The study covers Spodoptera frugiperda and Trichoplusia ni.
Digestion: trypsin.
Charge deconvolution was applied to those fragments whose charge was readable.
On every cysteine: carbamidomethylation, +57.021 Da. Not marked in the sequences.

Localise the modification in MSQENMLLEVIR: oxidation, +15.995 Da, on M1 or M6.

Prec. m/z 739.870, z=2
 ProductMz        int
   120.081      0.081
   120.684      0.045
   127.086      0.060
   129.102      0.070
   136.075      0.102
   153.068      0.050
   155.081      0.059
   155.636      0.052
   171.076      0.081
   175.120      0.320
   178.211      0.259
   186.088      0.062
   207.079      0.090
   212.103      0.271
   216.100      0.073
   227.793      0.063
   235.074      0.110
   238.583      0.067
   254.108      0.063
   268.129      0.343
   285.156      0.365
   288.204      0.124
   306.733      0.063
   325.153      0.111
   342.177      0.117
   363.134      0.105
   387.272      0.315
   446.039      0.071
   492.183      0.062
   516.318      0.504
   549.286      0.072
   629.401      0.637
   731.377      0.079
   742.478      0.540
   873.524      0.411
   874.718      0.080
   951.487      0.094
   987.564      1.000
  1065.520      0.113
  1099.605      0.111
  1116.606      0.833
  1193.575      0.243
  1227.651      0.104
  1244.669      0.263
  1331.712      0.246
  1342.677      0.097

On the basis of y7 at 873.524, y8 at 987.564 and y9 at 1116.606, the site that fits is M1, not M6. With the modification at M1, the peptide reads M[+15.9949]SQENMLLEVIR.

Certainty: 99%
Assigned peaks:
175.120 → y1
288.204 → y2
387.272 → y3
516.318 → y4
629.401 → y5
742.478 → y6
873.524 → y7
987.564 → y8
1116.606 → y9
1244.669 → y10
1331.712 → y11
235.074 → b2
363.134 → b3
492.183 → b4
1227.651 → y10-NH3
171.076 → b2-CH4SO
207.079 → a2
216.100 → internal SQ